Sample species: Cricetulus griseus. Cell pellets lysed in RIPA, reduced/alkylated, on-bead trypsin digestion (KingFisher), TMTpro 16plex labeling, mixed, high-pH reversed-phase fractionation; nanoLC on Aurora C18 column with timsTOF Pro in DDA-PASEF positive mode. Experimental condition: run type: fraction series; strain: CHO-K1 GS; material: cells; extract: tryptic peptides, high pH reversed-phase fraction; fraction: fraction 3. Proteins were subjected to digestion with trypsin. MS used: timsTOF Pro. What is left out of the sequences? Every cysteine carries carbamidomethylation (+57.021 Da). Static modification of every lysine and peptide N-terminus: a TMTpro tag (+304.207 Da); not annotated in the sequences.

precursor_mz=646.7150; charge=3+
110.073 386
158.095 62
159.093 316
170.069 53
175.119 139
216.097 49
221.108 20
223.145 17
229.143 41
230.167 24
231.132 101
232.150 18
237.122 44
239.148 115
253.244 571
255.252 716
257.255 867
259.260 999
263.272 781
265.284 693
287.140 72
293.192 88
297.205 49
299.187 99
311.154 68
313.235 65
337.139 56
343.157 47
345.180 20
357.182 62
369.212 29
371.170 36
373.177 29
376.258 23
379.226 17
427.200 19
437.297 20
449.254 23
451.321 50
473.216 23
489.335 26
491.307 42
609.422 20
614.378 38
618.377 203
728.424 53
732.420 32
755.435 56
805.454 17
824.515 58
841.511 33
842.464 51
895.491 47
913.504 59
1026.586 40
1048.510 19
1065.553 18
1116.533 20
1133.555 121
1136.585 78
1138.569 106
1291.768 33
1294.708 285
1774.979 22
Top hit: ALEHSALAINYK (confidence 90%)
Backbone bonds with an ion: 10 of 11; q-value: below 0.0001; Precursor neutral mass: 1937.123 Da; Residues whose order the peaks leave open: A1-L2
Explained peaks: 451.321: y1; 614.378: y2; 728.424: y3; 841.511: y4; 489.335: b2; 618.377: b3; 755.435: b4; 842.464: b5; 913.504: b6; 1026.586: b7; 369.212: b4-H2O(2+); 895.491: b6-H2O; 110.073: imm H